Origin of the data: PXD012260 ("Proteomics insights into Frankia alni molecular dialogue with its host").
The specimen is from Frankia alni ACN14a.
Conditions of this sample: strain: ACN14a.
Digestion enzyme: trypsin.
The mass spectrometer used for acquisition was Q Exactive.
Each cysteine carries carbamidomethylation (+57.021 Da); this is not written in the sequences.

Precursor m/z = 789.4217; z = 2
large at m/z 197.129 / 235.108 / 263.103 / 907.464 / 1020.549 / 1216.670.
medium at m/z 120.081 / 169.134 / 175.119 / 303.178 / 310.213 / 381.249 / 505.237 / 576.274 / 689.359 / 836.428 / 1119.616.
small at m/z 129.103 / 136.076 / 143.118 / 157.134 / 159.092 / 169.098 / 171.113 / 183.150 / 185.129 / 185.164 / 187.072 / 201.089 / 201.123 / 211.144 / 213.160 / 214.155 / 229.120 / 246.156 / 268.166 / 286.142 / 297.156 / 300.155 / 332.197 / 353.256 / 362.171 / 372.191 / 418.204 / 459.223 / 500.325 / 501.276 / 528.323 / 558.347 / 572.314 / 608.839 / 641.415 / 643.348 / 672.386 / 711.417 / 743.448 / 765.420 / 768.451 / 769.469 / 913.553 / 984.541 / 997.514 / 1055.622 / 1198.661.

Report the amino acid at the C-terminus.
Arginine, i.e. R.

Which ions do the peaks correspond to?
y(12)+ (1216.67), b(2)+ (263.10), a(2)+ (235.11), internal VP (197.13), y(10)+ (1020.55), y(9)+ (907.46), internal VP-CO (169.13), y(8)+ (836.43), y(3)+ (303.18), y(6)+ (576.27), y(7)+ (689.36), internal PVL (310.21), y(1)+ (175.12), internal PVLA (381.25), y(5)+ (505.24), imm. F (120.08), y(11)+ (1119.62), b(3)+ (362.17), y(12)++ (608.84), internal LA (185.13), y(4)+ (418.20), internal VL-CO (185.16), internal VL (213.16), internal LAF (332.20), internal LA-CO (157.13), b(4)+ (459.22), y(12)-H2O+ (1198.66), y(2)+ (246.16)

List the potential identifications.
DFVPVLAFLASDGAR
Chance of being right: 99%